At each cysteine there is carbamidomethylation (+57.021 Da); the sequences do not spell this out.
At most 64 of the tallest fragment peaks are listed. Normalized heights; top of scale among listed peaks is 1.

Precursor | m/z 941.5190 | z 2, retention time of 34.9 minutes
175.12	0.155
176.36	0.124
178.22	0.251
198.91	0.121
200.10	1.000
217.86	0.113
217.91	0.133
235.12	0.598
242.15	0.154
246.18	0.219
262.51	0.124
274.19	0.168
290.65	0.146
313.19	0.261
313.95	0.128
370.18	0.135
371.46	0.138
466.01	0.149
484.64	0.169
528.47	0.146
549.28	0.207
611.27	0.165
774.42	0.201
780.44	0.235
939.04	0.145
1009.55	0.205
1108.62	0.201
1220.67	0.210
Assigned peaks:
b2 200.10
internal-PH 235.12
internal-QL 242.15
y2 246.18
b3 313.19
y5 549.28
b7 774.42
y9 1009.55
y10 1108.62
b11 1220.67
Candidates:
1) AQLQPHVVYLALSSEVK - 0.90
PTMs: none; Elemental formula: C86H140N22O25; Theoretical neutral mass: 1881.0360 Da; Matched intensity: 54%; Backbone bonds with an ion: 7 of 16; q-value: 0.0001; Source protein: DUF2797 domain-containing protein (Fjoh_1714, A5FJ82); Taxon: Flavobacterium johnsoniae

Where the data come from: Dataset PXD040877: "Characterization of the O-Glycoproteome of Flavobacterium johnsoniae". Derived from Flavobacterium johnsoniae UW101. Conditions of this sample: strain: UW101; material: soluble fraction; extract: SDS-PAGE gel bands, trypsin digest. Cleavage enzyme: trypsin. Source instrument: Orbitrap Fusion Lumos.